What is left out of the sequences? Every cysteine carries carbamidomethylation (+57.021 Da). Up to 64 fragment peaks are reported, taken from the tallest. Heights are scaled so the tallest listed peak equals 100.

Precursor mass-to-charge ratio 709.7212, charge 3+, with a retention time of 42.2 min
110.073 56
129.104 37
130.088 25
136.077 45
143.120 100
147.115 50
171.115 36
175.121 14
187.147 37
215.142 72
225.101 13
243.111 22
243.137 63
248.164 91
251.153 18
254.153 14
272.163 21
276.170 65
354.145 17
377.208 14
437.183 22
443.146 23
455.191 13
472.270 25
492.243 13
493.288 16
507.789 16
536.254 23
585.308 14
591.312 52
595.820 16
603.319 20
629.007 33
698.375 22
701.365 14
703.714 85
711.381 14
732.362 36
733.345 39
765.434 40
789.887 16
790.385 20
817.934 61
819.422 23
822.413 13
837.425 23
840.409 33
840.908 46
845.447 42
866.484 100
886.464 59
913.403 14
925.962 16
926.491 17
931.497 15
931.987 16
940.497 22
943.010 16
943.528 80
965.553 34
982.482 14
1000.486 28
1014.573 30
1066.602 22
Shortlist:
#1 EIIHSQEYLAPVRVDETK, 99%
Modifications: none
Molecular formula: C94H151N25O31
Calculated mass: 2126.1008 Da
Intensity explained: 51%
Bonds covered: 11 of 17
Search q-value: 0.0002
Protein: DsbA family oxidoreductase (RAK27_03725, A0AAW9JT37)
Location: 151-168
Species: Carnobacterium maltaromaticum
Observed mass: 2126.142 Da
Order not fixed by the main ion series: E1-I2, S5-E7, P11-R13, V14-D15
Annotation: 147.115: y(1) | 248.164: y(2) | 377.208: y(3) | 591.312: y(5) | 943.528: y(8) | 472.270: y(8)^2 | 1014.573: y(9) | 507.789: y(9)^2 | 817.934: y(14)^2 | 886.464: y(15)^2 | 943.010: y(16)^2 | 629.007: y(16)^3 | 243.137: b(2) | 493.288: b(4) | 837.425: b(7) | 1000.486: b(8) | 940.497: b(16)^2 | 129.104: y(1)-H2O | 130.088: y(1)-NH3 | 982.482: b(8)-H2O | 931.497: b(16)-H2O^2 | 931.987: b(16)-NH3^2 | 215.142: a(2) | 703.714: parent-H2O^3 | 225.101: internal HS | 251.153: internal IH | 110.073: immonium H | 136.077: immonium Y

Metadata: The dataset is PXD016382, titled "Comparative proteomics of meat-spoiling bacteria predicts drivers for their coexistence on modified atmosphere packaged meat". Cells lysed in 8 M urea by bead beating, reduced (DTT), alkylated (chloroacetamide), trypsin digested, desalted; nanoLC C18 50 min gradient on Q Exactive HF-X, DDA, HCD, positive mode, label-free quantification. The digesting enzyme was trypsin. These are HCD spectra acquired on Q Exactive HF-X.